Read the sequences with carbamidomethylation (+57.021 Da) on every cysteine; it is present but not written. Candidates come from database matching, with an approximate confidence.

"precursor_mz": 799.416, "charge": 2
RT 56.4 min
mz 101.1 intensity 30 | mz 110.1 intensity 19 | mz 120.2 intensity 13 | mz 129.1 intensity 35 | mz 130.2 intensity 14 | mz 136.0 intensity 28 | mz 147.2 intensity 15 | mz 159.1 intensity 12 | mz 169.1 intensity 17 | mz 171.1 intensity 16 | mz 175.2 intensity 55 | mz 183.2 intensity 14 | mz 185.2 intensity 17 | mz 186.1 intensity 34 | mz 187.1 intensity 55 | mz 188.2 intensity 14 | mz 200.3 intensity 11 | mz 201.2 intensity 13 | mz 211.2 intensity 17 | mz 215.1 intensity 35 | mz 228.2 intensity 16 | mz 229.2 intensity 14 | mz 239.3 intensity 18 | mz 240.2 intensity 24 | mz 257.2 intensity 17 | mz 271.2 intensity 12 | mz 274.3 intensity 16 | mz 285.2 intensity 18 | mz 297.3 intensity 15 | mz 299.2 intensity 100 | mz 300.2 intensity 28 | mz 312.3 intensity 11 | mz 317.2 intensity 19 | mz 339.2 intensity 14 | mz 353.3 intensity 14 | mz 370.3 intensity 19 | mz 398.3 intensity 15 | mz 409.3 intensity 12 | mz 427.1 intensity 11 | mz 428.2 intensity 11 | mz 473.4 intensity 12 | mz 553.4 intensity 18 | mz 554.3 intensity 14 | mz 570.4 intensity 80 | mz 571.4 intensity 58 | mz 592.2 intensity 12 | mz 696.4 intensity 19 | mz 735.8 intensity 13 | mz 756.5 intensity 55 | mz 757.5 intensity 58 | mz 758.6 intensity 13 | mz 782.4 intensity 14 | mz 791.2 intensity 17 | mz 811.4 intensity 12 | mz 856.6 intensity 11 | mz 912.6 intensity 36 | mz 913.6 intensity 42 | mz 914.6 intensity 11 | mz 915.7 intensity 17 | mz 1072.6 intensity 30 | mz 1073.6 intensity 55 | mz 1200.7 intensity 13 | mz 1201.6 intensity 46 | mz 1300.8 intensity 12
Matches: {"IGQVQCGVWPAQVR": 0.99}
Mods: only the fixed ones
Formula: C70H112N22O19S
Explained intensity: 34%
Bonds covered: 11 of 13
Measured neutral mass: 1596.817 Da
Specificity: one end was not made by the enzyme
Annotation: 299.2 [b3], 570.4 [y5], 756.5 [y6], 175.2 [y1], 912.6 [y8], 1072.6 [y9], 370.3 [a4], 553.4 [y5-NH3], 257.2 [y2-NH3], 171.1 [b2], 274.3 [y2], 398.3 [b4], 1200.7 [y10], 159.1 [Imm-W], 271.2 [a3], 473.4 [y4], 428.2 [y7++]

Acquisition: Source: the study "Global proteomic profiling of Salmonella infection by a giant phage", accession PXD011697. Digestion of the proteins employed trypsin. Acquisition instrument: Orbitrap Fusion Lumos. Expect fragment mass errors of up to 0.5 m/z.